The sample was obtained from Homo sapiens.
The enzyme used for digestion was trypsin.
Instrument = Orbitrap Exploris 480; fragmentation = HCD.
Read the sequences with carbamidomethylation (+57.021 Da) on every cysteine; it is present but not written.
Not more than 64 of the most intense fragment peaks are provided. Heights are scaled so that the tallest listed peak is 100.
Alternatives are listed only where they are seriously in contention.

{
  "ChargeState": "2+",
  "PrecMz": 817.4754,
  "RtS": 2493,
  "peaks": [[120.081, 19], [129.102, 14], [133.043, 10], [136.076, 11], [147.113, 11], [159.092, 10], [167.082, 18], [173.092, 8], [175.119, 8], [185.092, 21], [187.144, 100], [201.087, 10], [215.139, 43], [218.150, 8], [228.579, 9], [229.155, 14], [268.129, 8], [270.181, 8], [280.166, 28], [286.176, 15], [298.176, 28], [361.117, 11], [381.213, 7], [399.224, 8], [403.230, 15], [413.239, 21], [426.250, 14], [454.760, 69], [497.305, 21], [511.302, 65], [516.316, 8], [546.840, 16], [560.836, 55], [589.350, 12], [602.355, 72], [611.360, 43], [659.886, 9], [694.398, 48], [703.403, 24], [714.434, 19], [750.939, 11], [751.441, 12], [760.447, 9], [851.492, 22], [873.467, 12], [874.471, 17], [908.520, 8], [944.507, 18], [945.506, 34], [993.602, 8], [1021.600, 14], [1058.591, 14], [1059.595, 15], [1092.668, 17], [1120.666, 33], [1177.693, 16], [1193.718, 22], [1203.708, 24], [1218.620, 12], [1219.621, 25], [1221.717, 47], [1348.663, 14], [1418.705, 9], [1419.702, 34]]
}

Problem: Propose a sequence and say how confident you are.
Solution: RLSLMLHGLVTPSLP (99%)

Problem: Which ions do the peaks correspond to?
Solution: 167.082 [int PS-H2O], 185.092 [int PS], 229.155 [y2], 270.181 [int GLV], 298.176 [y3-H2O], 399.224 [int TPSL], 413.239 [y4], 426.250 [b7(2+)], 454.760 [b8(2+)], 511.302 [b9(2+)], 560.836 [b10(2+)], 602.355 [b11-H2O(2+)], 611.360 [b11(2+)], 659.886 [b12(2+)], 694.398 [b13-H2O(2+)], 703.403 [b13(2+)], 714.434 [b6], 750.939 [b14-H2O(2+)], 751.441 [b14-H2O(2+)+i], 851.492 [b7], 908.520 [b8], 993.602 [a9], 1021.600 [b9], 1092.668 [a10], 1120.666 [b10], 1193.718 [a11], 1203.708 [b11-H2O], 1221.717 [b11]
Looks chimeric with: TIAECLADELINAAK [z=2] - 147.113 [y1], 215.139 [b2], 218.150 [y2], 286.176 [b3], 403.230 [y4], 516.316 [y5], 873.467 [y8], 944.507 [y9]